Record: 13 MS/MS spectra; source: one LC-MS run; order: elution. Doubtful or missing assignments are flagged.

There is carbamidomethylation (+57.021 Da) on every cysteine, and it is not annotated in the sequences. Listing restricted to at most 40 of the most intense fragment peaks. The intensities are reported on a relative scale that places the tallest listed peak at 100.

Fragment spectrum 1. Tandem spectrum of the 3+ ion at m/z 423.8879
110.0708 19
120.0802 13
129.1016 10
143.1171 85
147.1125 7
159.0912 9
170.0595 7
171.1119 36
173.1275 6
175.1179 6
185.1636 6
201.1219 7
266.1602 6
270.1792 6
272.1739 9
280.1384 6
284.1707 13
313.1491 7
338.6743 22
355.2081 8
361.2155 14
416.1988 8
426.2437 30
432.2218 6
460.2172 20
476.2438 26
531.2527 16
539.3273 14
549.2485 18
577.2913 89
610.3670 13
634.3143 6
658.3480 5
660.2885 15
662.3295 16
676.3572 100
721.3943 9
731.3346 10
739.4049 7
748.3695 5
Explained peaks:
147.1125 → y1 +K
284.1707 → y2 +H
355.2081 → y3 +A
426.2437 → y4 +A
539.3273 → y5 +L
610.3670 → y6 +A
739.4049 → y7 +E
313.1491 → b3 +KSN[-17.0265]
460.2172 → b4 +F
531.2527 → b5 +A
660.2885 → b6 +E
731.3346 → b7 +A
129.1016 → y1-H2O
266.1602 → y2-H2O
721.3943 → y7-H2O
432.2218 → a4
280.1384 → AAH internal
110.0708 → H immonium
120.0802 → F immonium
Ranked matches:
* KSN[-17.0265]FAEALAAHK, probability 0.70
* another sequence or form, probability 0.30

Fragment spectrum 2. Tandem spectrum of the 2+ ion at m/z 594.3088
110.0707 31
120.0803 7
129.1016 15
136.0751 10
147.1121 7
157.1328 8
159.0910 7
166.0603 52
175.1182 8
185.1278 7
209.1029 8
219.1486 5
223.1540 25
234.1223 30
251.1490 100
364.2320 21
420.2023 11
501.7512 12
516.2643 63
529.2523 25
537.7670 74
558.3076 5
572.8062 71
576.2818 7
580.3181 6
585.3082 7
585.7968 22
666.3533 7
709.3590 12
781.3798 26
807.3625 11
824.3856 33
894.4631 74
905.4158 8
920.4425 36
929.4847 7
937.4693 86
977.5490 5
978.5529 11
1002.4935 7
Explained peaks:
175.1182 → y1 +R
580.3181 → y4 +K[+43.0058]SF
709.3590 → y5 +E
824.3856 → y6 +D
937.4693 → y7 +L
537.7670 → y8²⁺ +H
251.1490 → b2 +IH
364.2320 → b3 +L
807.3625 → y6-NH3
920.4425 → y7-NH3
529.2523 → y8-NH3²⁺
223.1540 → a2
585.3082 → precursor-H2O²⁺
585.7968 → precursor-NH3²⁺
110.0707 → H immonium
120.0803 → F immonium
Ranked matches:
* IHLDEK[+43.0058]SFR, probability 0.85
* another sequence or form, probability 0.15
Formula: C52H82N16O16
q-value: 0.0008
Protein match: Transaldolase (TALDO1, P37837)

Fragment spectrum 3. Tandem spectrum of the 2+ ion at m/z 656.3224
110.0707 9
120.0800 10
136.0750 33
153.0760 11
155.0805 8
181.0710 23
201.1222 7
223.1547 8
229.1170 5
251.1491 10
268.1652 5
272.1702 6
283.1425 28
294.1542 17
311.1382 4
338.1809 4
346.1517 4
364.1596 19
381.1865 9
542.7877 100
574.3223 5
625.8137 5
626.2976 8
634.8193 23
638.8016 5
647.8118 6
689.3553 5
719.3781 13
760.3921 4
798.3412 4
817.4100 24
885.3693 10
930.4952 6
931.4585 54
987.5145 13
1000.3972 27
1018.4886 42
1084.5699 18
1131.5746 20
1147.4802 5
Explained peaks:
272.1702 → y2 +PR
719.3781 → y6
931.4585 → y8 +PD
1018.4886 → y9 +S
1131.5746 → y10 +L
181.0710 → b1 +[+43.0058]-H
294.1542 → b2 +L
381.1865 → b3 +S
153.0760 → a1
647.8118 → precursor-NH3²⁺
110.0707 → H immonium
136.0750 → Y immonium
Ranked matches:
* [+43.0058]-HLSPDGQYVPR, probability 0.85
* another sequence or form, probability 0.15
Formula: C57H86N18O18
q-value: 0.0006
Protein match: Anterior gradient protein 2 homolog (AGR2, O95994)

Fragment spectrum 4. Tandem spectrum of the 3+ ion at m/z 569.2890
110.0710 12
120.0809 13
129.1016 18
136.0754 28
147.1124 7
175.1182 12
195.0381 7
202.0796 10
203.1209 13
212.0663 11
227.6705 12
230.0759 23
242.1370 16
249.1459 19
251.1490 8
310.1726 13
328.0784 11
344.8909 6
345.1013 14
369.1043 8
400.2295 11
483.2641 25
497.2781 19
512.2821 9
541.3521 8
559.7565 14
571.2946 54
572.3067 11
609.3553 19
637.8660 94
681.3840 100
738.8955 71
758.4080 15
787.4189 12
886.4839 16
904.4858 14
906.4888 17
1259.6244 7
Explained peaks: -
Ranked matches: no confident match

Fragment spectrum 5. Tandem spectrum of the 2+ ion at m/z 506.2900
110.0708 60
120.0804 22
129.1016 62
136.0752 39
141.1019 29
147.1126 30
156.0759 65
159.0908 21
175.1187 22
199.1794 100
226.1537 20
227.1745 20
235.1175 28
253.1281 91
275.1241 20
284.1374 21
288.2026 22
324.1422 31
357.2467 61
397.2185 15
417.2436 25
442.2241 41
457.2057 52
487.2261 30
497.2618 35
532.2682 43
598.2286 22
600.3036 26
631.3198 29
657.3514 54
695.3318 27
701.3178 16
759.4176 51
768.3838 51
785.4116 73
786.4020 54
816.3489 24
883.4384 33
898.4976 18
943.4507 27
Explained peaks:
147.1126 → y1 +K
357.2467 → y3 +PL
657.3514 → y6 +NAD
785.4116 → y7 +Q
898.4976 → y8 +L
227.1745 → b2 +LL
129.1016 → y1-H2O
768.3838 → y7-NH3
199.1794 → a2
Ranked matches:
* LLQNADPLK, probability 0.90
Formula: C45H78N12O14
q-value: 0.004
Protein match: HLA class II histocompatibility antigen gamma chain (CD74, P04233)

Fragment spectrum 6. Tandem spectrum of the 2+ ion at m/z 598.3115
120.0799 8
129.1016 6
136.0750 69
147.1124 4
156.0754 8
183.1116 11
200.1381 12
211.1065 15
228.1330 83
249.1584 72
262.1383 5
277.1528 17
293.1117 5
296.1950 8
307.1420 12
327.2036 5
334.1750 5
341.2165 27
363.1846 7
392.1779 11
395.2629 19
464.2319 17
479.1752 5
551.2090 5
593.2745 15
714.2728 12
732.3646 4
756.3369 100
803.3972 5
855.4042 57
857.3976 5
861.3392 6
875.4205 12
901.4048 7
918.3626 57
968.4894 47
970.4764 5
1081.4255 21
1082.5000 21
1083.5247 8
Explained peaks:
147.1124 → y1 +K
262.1383 → y2 +D
363.1846 → y3 +T
464.2319 → y4 +T
593.2745 → y5 +E
756.3369 → y6 +Y
855.4042 → y7 +V
968.4894 → y8 +L
228.1330 → b2 +LN
341.2165 → b3 +L
129.1016 → y1-H2O
211.1065 → b2-NH3
200.1381 → a2
293.1117 → YE internal
327.2036 → NLV internal
392.1779 → VYE internal
136.0750 → Y immonium
Ranked matches:
* LNLVYETTDK, probability 0.99
Formula: C53H86N12O19
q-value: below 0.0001
Protein match: Anterior gradient protein 2 homolog (AGR2, O95994)

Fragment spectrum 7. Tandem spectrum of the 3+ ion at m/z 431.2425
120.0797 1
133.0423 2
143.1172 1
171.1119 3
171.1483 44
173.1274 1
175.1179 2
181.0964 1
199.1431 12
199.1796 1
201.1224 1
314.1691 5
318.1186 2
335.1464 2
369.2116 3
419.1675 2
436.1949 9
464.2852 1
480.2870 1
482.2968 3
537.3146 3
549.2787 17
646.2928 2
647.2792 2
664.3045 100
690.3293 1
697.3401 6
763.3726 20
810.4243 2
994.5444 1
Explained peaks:
480.2870 → y4
537.3146 → y5 +G
697.3401 → y6 +C
810.4243 → y7 +L
994.5444 → y9 +AL
369.2116 → b4
482.2968 → b5 +L
181.0964 → b2-H2O
464.2852 → b5-H2O
171.1119 → a2
133.0423 → C(cam) immonium
Ranked matches:
* PTVALLCGPHVK, probability 0.90
Formula: C58H98N16O15S
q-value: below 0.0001
Protein match: Enhancer of mRNA-decapping protein 3 (EDC3, Q96F86)

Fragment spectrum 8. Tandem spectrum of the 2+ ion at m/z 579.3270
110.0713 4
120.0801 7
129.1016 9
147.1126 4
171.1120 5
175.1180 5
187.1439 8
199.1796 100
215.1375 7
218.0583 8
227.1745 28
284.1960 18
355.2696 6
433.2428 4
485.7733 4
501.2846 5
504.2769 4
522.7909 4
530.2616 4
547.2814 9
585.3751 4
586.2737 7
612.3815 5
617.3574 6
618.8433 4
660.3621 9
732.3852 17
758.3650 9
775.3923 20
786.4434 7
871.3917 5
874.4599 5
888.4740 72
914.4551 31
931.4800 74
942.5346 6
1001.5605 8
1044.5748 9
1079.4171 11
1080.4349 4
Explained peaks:
147.1126 → y1 +K
433.2428 → y3 +K[+43.0058]D
547.2814 → y4 +N
660.3621 → y5 +I
775.3923 → y6 +D
874.4599 → y7 +V
931.4800 → y8 +G
1044.5748 → y9 +I
522.7909 → y9²⁺
227.1745 → b2 +II
284.1960 → b3 +G
129.1016 → y1-H2O
530.2616 → y4-NH3
758.3650 → y6-NH3
914.4551 → y8-NH3
199.1796 → a2
171.1120 → IG internal
Ranked matches:
* IIGVDINK[+43.0058]DK, probability 0.90
Formula: C50H88N14O17
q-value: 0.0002
Protein match: Alcohol dehydrogenase class-3 (ADH5, P11766)

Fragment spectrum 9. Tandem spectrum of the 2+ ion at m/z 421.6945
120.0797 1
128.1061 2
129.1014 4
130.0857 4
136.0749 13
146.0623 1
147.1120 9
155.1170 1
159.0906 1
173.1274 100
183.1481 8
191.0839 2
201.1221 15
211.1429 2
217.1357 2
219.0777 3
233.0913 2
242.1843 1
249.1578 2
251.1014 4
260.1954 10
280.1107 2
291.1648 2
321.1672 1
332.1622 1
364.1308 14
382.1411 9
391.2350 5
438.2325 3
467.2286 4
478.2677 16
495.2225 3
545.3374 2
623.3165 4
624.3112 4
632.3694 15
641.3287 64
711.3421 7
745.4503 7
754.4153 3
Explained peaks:
147.1120 → y1 +K
291.1648 → y3 +GS
438.2325 → y4 +F
624.3112 → y5 +W
711.3421 → y6 +S
219.0777 → b2 +MS
129.1014 → y1-H2O
130.0857 → y1-NH3
191.0839 → a2
120.0797 → F immonium
159.0906 → W immonium
Ranked matches:
* MSWFGSK, probability 0.90
Formula: C39H55N9O10S
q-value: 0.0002
Protein match: Golgin subfamily A member 1 (GOLGA1, Q92805)

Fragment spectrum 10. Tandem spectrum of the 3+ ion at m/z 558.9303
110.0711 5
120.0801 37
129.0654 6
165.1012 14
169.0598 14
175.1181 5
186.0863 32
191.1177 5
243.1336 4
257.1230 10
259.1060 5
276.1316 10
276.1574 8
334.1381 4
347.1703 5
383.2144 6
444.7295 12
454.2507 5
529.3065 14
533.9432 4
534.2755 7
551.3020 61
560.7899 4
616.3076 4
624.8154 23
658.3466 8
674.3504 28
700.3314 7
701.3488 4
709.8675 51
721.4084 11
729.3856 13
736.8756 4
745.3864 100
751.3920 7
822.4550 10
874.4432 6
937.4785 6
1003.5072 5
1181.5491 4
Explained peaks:
175.1181 → y1 +R
383.2144 → y3 +HA
454.2507 → y4 +A
551.3020 → y5 +P
276.1574 → y5²⁺
721.4084 → y7 +GL
822.4550 → y8 +T
937.4785 → y9 +D
1181.5491 → y11 +DE
700.3314 → y13²⁺ +AF
276.1316 → b2 +FQ
347.1703 → b3 +A
534.2755 → y5-NH3
259.1060 → b2-NH3
334.1381 → AFD internal
110.0711 → H immonium
120.0801 → F immonium
Ranked matches:
* FQAFDEDTGLPAHAR, probability 0.99
Formula: C74H107N21O24
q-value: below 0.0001
Protein match: Desmoglein-2 (DSG2, Q14126)

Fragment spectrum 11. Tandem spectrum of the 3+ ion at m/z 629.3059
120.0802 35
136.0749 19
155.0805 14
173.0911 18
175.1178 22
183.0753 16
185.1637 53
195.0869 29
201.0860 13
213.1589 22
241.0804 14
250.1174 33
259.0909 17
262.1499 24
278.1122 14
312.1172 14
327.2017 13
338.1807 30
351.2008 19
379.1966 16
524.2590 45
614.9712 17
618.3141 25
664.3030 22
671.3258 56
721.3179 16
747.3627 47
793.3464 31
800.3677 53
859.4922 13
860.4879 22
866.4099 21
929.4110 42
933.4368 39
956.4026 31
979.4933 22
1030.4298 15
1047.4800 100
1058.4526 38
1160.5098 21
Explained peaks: -
Ranked matches: unassigned

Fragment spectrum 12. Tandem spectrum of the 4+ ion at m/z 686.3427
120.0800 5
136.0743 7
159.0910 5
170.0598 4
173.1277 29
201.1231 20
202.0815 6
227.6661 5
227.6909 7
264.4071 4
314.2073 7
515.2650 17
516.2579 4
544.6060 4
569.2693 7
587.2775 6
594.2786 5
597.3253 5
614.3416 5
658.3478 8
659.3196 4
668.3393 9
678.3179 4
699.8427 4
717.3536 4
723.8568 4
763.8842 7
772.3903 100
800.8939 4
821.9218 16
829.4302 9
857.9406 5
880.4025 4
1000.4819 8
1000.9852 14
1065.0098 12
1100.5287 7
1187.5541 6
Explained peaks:
658.3478 → y11²⁺
723.8568 → y12²⁺ +M
772.3903 → y13²⁺ +P
515.2650 → y13³⁺
821.9218 → y14²⁺ +V
1000.4819 → y18²⁺
1065.0098 → y19²⁺ +E
201.1231 → b2 +SL
314.2073 → b3 +L
614.3416 → b6 +SNV
1100.5287 → b11
763.8842 → y13-NH3²⁺
597.3253 → b6-NH3
173.1277 → a2
202.0815 → SN internal
1000.9852 → y18²⁺ iso1
Ranked matches:
* SLLSNVEGDNAVPMQHN[-17.0265]NRPTQPLK, probability 0.10
* SLLSNVEGDNAVPMQHNN[-17.0265]RPTQPLK, probability 0.10
* SLLSNVEGDNAVPMQ[-17.0265]HNNRPTQPLK, probability 0.10
* SLLSNVEGDNAVPMQHNNRPTQ[-17.0265]PLK, probability 0.05
* another sequence or form, probability 0.65

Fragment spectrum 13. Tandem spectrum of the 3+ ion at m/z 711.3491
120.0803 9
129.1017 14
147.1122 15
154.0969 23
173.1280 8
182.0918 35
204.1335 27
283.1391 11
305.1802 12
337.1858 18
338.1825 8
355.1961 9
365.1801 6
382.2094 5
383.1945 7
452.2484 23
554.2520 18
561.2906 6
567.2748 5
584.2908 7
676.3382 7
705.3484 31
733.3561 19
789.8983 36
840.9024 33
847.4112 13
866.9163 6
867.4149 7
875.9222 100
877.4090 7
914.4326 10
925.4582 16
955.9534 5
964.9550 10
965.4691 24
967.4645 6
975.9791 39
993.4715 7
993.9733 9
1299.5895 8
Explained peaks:
147.1122 → y1 +K
204.1335 → y2 +G
305.1802 → y3 +T
452.2484 → y4 +F
567.2748 → y5 +D
965.4691 → y9
561.2906 → y10²⁺ +R
676.3382 → y12²⁺ +TE
733.3561 → y13²⁺ +N
789.8983 → y14²⁺ +I
847.4112 → y15²⁺ +D
875.9222 → y16²⁺ +G
925.4582 → y17²⁺ +V
283.1391 → b3 +QAT[-18.0106]
382.2094 → b4 +V
554.2520 → b6 +GD
584.2908 → b11²⁺
840.9024 → b16²⁺
914.4326 → b17²⁺ +F
964.9550 → b18²⁺ +T
993.4715 → b19²⁺ +G
129.1017 → y1-H2O
866.9163 → y16-H2O²⁺
867.4149 → y16-NH3²⁺
993.9733 → y19-NH3²⁺
182.0918 → b2-H2O
365.1801 → b4-NH3
955.9534 → b18-H2O²⁺
705.3484 → precursor-H2O³⁺
120.0803 → F immonium
Ranked matches:
* QAT[-18.0106]VGDINTERPGMLDFTGK, probability 0.50
* another sequence or form, probability 0.50

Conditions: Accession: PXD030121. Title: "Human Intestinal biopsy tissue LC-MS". The biological source of the sample is Homo sapiens. Proteomic analysis of colon biopsy tissue from ulcerative colitis patients, comparing responders and non-responders to infliximab, and severe versus mild disease without infliximab history. The aim is to identify candidate drug targets and predictors of non-response to infliximab. Recorded for this sample: material: colon biopsy tissue; clinical group: severe ulcerative colitis; treatment: none (no infliximab history). Enzyme: trypsin. For these measurements the instrument was Orbitrap Exploris 480 and fragmentation was done by HCD.